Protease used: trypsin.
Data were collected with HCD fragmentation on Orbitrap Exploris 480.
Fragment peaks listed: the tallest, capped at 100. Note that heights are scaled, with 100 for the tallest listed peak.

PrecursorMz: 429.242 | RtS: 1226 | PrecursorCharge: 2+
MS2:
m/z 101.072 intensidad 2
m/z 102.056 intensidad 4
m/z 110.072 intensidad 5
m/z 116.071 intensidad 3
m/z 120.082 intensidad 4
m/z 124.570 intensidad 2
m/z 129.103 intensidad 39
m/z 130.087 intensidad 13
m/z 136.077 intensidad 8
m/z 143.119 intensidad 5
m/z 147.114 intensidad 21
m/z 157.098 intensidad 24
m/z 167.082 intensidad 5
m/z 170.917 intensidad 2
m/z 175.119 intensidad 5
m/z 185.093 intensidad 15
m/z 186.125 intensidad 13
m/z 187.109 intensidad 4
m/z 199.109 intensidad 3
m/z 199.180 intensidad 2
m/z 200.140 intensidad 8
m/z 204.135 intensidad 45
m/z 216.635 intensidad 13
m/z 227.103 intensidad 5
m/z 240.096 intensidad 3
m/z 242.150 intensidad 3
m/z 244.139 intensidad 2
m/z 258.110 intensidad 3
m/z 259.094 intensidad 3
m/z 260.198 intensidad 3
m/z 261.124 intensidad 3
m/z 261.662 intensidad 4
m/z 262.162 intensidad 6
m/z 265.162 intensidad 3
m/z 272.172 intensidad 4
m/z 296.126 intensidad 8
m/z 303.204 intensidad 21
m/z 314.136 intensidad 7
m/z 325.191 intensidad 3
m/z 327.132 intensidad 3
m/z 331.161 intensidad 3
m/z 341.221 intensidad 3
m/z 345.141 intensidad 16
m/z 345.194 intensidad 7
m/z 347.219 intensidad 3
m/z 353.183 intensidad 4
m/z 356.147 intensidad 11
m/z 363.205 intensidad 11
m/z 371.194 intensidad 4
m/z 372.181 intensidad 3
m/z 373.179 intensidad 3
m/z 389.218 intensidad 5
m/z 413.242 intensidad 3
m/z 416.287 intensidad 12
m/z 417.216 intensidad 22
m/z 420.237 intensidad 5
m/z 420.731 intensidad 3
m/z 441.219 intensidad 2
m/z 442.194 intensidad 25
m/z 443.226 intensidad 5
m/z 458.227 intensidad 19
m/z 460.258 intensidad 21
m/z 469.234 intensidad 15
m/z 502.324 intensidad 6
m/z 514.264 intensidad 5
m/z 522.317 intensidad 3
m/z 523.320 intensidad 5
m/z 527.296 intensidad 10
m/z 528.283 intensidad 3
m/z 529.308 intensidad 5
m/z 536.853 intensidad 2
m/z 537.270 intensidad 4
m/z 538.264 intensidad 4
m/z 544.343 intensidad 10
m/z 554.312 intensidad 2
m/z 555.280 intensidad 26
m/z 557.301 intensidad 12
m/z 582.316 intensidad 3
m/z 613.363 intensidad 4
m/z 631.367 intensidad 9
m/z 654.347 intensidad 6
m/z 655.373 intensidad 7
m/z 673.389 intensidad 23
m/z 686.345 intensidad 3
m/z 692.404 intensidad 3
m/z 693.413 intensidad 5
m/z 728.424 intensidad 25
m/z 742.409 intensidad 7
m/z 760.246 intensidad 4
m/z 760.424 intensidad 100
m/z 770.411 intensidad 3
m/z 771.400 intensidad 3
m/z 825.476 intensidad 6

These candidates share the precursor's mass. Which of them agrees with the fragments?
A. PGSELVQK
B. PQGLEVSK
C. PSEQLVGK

Best fit: C
Matches (b and y ions) = 2 for A, 2 for B and 12 for C.

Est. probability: 99%
Peaks accounted for: 147.114 (y1); 204.135 (y2); 303.204 (y3); 416.287 (y4); 544.343 (y5); 673.389 (y6); 760.424 (y7); 185.093 (b2); 314.136 (b3); 442.194 (b4); 555.280 (b5); 654.347 (b6); 129.103 (y1-H2O); 130.087 (y1-NH3); 186.125 (y2-H2O); 187.109 (y2-NH3); 655.373 (y6-H2O); 742.409 (y7-H2O); 167.082 (b2-H2O); 296.126 (b3-H2O); 537.270 (b5-H2O); 157.098 (a2); 420.237 (prec-H2O++); 420.731 (prec-NH3++); 242.150 (int(QL)); 258.110 (int(EQ)); 327.132 (int(SEQ-H2O)); 341.221 (int(QLV)); 345.141 (int(SEQ)); 353.183 (int(EQL-H2O)); 371.194 (int(EQL)); 458.227 (int(SEQL)); 101.072 (imm(Q)); 102.056 (imm(E))